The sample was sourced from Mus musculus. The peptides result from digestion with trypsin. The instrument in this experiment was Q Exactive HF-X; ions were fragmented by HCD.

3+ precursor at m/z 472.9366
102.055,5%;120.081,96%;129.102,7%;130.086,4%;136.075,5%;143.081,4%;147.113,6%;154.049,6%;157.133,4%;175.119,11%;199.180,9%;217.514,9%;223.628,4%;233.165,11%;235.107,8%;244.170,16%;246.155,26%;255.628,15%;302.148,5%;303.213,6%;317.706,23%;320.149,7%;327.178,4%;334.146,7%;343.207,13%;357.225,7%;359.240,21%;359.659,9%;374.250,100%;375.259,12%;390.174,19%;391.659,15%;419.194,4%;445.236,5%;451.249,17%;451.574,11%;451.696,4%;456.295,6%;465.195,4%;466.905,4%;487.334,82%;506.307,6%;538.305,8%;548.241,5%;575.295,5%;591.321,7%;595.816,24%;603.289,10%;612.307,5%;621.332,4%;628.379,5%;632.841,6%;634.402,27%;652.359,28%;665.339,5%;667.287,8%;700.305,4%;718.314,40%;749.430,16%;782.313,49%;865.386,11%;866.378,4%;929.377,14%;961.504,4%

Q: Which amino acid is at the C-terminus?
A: The residue is arginine (R).

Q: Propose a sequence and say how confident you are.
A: ILDRYQTALPAR
Reliability: 0.99

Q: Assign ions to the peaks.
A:
mz,ion
136.075,imm(Y)
175.119,y(1)
199.180,a(2)
246.155,y(2)
343.207,y(3)
451.249,y(8)-H2O 2+
456.295,y(4)
538.305,y(9) 2+
595.816,y(10) 2+
628.379,y(6)
652.359,y(11) 2+
961.504,b(8)
Looks chimeric with: SM[Oxidation]RFEDFLARK/3 at m/z 472.57, with y(1) 147.113, y(2) 303.213, y(3) 374.250, y(4) 487.334, y(5) 634.402, b(5) 667.287, y(6) 749.430, b(6) 782.313, b(7) 929.377